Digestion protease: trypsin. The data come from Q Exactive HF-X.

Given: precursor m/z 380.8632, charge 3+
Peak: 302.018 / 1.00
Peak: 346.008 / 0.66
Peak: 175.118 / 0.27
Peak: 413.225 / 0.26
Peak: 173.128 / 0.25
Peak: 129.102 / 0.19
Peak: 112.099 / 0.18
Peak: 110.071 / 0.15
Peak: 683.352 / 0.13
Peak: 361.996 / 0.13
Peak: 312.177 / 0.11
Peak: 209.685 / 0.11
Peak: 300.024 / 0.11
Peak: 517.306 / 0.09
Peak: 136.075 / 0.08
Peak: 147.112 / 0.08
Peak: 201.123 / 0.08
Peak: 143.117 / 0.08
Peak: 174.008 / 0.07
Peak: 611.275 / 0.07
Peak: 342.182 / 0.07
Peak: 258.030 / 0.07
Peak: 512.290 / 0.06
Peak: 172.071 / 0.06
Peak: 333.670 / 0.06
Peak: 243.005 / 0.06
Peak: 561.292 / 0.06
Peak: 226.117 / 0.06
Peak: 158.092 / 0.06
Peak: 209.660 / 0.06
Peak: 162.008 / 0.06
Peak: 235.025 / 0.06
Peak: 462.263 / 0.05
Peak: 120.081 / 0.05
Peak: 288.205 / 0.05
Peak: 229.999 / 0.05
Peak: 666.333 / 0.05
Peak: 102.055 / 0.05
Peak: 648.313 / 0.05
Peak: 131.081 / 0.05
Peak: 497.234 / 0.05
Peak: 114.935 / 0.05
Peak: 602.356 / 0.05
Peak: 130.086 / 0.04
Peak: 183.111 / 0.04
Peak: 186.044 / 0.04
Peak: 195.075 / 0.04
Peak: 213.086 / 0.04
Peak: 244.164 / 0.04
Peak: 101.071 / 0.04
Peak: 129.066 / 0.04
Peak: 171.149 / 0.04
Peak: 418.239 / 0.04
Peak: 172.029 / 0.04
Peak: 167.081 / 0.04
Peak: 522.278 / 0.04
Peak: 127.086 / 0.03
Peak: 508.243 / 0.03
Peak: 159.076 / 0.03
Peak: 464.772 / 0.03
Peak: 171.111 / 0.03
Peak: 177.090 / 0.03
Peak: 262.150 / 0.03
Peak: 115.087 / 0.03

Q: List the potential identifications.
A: QESLGNVTHR (confidence 99%)

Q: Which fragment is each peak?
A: y1 = 175.118 | y2 = 312.177 | y3 = 413.225 | y4 = 512.290 | y6 = 683.352 | y6^2+ = 342.182 | y1-17 = 158.092 | y6-17 = 666.333 | y6-17^2+ = 333.670 | b5-18 = 497.234 | b6-18 = 611.275 | a1 = 101.071 | immonium E = 102.055 | immonium H = 110.071